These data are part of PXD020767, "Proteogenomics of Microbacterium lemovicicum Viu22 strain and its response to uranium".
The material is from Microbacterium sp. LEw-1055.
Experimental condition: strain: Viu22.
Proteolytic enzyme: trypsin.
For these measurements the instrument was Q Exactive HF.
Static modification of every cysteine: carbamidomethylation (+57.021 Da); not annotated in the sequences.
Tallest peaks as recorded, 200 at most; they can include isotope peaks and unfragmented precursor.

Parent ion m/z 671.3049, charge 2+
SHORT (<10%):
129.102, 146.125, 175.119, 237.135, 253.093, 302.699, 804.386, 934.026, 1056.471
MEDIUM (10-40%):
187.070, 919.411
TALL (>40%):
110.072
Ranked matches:
#1 DAVHDDELNASR (0.90)
Molecular formula: C53H84N18O23
Monoisotopic mass: 1340.5957 Da
Error: -0.3 ppm
Bonds covered: 5 of 11
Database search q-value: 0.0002
Neutral mass: 1340.595 Da
Order not fixed by the main ion series: D1-A2, D6-S11
Peak labels:
110.072 imm H
175.119 y1+
187.070 b2+
237.135 internal VH
253.093 internal HD
804.386 y7+
919.411 y8+
1056.471 y9+